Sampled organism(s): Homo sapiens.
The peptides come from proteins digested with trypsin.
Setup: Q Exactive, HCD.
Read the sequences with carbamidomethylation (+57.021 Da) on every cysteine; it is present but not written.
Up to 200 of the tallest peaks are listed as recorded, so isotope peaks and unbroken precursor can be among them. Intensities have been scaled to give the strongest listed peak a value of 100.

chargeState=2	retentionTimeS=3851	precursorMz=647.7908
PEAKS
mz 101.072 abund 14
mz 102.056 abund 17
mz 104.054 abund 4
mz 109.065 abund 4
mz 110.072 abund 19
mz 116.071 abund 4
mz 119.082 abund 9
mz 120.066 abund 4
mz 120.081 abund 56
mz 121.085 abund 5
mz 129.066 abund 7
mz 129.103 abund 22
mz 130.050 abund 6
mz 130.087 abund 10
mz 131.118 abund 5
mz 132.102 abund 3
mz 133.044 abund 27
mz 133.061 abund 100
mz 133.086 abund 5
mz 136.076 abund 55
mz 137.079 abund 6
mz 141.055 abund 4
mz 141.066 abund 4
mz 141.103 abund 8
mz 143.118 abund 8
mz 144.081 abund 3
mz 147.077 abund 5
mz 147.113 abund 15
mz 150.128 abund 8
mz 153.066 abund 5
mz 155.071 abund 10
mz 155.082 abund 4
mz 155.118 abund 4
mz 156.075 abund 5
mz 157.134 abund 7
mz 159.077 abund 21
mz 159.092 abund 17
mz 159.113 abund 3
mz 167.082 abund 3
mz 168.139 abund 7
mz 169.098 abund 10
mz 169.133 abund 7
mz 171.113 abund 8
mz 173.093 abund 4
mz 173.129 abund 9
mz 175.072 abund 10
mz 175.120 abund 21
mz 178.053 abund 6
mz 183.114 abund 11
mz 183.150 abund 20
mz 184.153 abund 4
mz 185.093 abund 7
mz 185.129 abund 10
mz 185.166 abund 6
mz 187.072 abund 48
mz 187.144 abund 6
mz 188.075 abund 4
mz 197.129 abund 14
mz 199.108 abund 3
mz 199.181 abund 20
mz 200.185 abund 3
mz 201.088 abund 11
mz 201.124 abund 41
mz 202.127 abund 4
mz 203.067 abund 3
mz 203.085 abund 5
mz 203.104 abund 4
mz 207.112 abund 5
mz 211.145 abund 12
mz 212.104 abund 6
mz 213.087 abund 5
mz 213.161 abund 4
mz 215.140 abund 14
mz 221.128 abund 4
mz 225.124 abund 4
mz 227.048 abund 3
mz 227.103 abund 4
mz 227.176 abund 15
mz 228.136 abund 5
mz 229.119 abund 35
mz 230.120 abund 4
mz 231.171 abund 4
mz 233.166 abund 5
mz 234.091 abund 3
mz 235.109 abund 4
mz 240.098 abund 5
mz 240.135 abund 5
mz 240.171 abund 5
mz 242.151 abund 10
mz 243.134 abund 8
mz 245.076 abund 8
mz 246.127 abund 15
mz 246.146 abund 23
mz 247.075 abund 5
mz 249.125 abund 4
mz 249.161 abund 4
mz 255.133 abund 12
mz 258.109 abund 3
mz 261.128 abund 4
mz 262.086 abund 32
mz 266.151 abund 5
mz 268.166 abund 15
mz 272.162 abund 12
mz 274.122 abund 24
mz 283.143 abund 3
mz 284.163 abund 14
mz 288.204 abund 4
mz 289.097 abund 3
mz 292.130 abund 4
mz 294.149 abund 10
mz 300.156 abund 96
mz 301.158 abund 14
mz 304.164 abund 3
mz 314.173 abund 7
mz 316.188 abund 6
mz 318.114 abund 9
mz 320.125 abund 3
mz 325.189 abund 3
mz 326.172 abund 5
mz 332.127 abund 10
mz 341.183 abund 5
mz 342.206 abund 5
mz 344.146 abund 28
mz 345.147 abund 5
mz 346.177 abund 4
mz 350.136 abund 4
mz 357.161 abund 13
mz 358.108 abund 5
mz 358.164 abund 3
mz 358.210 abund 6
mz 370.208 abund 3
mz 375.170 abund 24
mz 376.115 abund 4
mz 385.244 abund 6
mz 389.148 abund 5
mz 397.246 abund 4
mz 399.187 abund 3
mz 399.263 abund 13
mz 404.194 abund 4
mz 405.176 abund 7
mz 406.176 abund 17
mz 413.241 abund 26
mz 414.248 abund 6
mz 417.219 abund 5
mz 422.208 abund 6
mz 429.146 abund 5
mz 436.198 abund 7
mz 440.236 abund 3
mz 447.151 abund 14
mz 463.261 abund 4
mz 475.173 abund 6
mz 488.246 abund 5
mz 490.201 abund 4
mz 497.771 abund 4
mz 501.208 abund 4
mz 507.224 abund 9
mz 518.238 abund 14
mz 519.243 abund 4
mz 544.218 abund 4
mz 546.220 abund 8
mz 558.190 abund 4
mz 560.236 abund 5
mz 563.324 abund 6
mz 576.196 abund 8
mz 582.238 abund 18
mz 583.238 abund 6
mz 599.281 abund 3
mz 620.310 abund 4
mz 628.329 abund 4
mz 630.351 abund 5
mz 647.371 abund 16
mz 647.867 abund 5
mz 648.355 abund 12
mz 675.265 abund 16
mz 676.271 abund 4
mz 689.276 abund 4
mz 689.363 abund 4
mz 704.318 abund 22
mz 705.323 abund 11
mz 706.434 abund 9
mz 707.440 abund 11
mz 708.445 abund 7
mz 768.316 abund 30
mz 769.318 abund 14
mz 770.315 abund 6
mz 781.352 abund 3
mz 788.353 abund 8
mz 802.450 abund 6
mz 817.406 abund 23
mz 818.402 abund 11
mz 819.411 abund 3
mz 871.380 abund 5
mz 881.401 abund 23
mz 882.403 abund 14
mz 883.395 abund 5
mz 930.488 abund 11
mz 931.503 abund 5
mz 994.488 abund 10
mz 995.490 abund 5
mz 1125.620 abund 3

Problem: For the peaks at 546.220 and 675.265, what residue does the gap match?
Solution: With a residue mass of 129.043, glutamate (E) matches the gap of 129.045.

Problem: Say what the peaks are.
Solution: immonium E at 102.056, immonium M at 104.054, immonium C(cam) at 133.044, y1 at 133.061, a2 at 201.124, a2 isotope at 202.127, y2-H2O at 228.136, b2 at 229.119, b2 isotope at 230.120, y2 at 246.146, b3 at 344.146, b3 isotope at 345.147, y3-NH3 at 389.148, y3 at 406.176, y4-NH3 at 490.201, y4 at 507.224, b5 at 546.220, y5 at 620.310, b6 at 675.265, b6 isotope at 676.271, b7 at 788.353

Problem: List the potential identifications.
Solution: {"VEDMAELTCLN": "confident"}

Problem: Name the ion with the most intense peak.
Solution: m/z 133.061 is identified as y1, representing the last residue (N), charge 1+.

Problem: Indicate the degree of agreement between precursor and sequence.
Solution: The error is +6.9 ppm relative to the theoretical m/z of 647.7863.

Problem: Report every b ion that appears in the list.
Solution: b2, b3, b5, b6 and b7.